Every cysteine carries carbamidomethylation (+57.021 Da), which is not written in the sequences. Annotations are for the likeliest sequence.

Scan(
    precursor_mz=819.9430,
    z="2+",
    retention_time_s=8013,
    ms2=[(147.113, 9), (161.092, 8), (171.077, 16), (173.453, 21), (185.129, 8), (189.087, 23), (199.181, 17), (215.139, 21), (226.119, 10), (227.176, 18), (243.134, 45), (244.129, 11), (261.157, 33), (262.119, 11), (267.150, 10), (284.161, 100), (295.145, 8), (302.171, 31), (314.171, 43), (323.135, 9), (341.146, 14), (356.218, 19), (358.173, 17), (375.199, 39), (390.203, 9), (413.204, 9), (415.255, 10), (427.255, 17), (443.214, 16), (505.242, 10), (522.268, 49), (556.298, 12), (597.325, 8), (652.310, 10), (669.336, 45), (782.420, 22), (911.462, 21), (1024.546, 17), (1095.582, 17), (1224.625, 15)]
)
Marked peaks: y1 +K = 147.113 | y2 +N = 261.157 | y3 +N = 375.199 | y4 +F = 522.268 | y5 +F = 669.336 | y6 +I = 782.420 | y7 +E = 911.462 | y8 +L = 1024.546 | y9 +A = 1095.582 | y10 +E = 1224.625 | b2 +ST = 189.087 | b3 +I = 302.171 | b4 +L = 415.255 | y2-NH3 = 244.129 | y3-NH3 = 358.173 | y4-NH3 = 505.242 | y5-NH3 = 652.310 | b2-H2O = 171.077 | b3-H2O = 284.161 | b6-H2O = 597.325 | a2 = 161.092 | internal AL = 185.129 | internal IL-CO = 199.181 | internal TI = 215.139 | internal IL = 227.176 | internal LE = 243.134 | internal FN = 262.119 | internal FF-CO = 267.150 | internal FF = 295.145 | internal LEA = 314.171 | internal ILE = 356.218 | internal EIF = 390.203 | internal ILEA = 427.255 | internal EALE = 443.214
Suggested sequence: STILEALEIFFNNK (near certain)
Modified residues: none
Formula: C76H119N17O23
Calculated mass: 1637.8665 Da
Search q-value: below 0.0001
Precursor neutral mass: 1637.871 Da
Order not shown by the fragments: S1-T2

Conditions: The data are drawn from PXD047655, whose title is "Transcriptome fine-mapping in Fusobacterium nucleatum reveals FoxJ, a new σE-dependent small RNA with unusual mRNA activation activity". Sampled organism(s): Fusobacterium nucleatum subsp. nucleatum ATCC 23726. Sample conditions: strain: ATCC 23726; material: cells; genome: NZ_CP028109.1. Protein digestion was performed with trypsin. The mass spectrometer used was Orbitrap Fusion, with HCD as the fragmentation method.